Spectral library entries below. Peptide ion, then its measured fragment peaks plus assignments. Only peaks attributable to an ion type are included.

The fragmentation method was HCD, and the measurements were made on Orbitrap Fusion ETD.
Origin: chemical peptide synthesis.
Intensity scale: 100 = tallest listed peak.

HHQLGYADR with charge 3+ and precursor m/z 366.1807
101.071 14 immonium Q
110.071 63 immonium H
112.085 2 immonium R-NH3
136.076 71 immonium Y
138.066 3 b2²⁺
158.092 6 y1-NH3
175.119 68 y1
193.097 19 internal-GY-CO
202.094 26 b3²⁺
221.092 4 internal-GY
258.637 6 b4²⁺
273.120 7 y2-NH3
275.125 80 b2
290.145 7 y2
344.156 6 y3-NH3
361.182 72 y3
385.172 80 b3-H2O
403.182 38 b3
524.245 42 y4
573.290 7 b5
581.268 100 y5
694.346 7 y6
Confidence: 0.99

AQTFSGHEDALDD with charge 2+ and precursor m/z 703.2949
120.080 5 immonium F
134.044 19 y1
172.107 5 a2
183.076 58 b2-NH3
200.103 100 b2
229.117 21 internal-LD
231.061 22 y2-H2O
249.072 100 y2
283.140 13 b3-H2O
284.124 6 b3-NH3
301.150 27 b3
362.153 6 y3
478.199 16 b9-H2O²⁺
513.718 32 b10-H2O²⁺
627.772 12 b12-H2O²⁺
858.376 6 b8
871.331 5 y8
956.380 6 b9-NH3
973.405 28 b9
1016.448 6 a10
1026.420 14 b10-H2O
1044.433 96 b10
1105.439 30 y10
1129.523 12 a11
1139.505 6 b11-H2O
1157.514 48 b11
1188.492 15 y11-H2O
1206.488 85 y11
Confidence: 0.99